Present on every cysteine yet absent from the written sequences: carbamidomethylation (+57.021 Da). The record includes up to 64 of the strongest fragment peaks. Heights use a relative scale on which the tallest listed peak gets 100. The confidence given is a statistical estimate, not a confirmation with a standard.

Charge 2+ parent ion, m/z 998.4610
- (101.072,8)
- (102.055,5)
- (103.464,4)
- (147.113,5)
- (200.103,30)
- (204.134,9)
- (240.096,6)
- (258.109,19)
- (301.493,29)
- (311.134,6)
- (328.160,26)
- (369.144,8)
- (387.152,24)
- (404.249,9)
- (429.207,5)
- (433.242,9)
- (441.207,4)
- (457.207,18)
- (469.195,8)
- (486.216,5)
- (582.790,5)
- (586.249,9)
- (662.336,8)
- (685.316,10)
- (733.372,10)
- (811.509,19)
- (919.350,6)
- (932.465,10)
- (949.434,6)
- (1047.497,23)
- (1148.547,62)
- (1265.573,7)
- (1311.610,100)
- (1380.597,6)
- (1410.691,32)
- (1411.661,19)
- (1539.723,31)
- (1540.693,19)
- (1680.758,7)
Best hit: AQQEEVYTDAQAEESLGK
ID confidence: confident, 99%
Runners-up: -
Formula: C83H130N22O35
Monoisotopic mass: 1994.9069 Da
Share of listed intensity explained: 77%
Bond coverage: 13 of 17
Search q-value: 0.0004
Source protein: Desmoplakin spectrin-like domain-containing protein (LOC107050955, A0A8V0Y0I0)
Taxon: Gallus gallus
Fragment assignments:
147.113: y1
204.134: y2
404.249: y4
662.336: y6
733.372: y7
932.465: y9
1047.497: y10
1148.547: y11
1311.610: y12
1410.691: y13
1539.723: y14
200.103: b2
328.160: b3
457.207: b4
586.249: b5
685.316: b6
949.434: b8
311.134: b3-NH3
429.207: a4
240.096: internal QE-H2O
258.109: internal QE
369.144: internal QEE-H2O
387.152: internal QEE
486.216: internal QEEV
101.072: imm. Q
102.055: imm. E

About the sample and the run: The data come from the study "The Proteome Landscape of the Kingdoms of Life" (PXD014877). Sample details: organism: Gallus gallus; fraction: high-pH fraction 7. Protein digestion was performed with trypsin. MS/MS on Q Exactive, fragmentation by HCD.